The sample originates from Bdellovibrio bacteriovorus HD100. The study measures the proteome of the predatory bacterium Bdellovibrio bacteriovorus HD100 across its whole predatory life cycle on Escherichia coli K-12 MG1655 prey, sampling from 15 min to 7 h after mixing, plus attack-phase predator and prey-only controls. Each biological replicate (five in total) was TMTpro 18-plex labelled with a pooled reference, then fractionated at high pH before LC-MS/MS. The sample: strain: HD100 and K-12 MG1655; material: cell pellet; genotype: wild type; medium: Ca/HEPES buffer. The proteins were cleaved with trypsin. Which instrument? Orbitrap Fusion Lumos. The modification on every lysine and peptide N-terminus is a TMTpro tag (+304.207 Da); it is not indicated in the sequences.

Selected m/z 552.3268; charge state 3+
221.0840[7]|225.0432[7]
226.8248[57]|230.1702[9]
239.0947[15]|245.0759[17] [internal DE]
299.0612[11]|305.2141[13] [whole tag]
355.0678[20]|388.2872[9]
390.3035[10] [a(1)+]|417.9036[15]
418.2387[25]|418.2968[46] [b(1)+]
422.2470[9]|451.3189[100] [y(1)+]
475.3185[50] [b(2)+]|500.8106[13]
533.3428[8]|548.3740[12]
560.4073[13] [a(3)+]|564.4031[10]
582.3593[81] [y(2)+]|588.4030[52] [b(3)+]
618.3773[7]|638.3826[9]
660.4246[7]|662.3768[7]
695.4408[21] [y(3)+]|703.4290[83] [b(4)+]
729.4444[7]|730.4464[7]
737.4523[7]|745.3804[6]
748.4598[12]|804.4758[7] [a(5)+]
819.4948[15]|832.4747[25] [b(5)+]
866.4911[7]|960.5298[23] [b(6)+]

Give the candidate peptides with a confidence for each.
LGLDEQLMK, very strong, 99%

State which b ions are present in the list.
b1, b2, b3, b4, b5 and b6.

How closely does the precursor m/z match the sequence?
theoretical_mz=552.3280; error=-2.1 ppm.

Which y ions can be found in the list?
y1, y2 and y3.

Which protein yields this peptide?
EcxA zinc-binding domain-containing protein (Bd1841, Q6MM07), residues 641 to 649.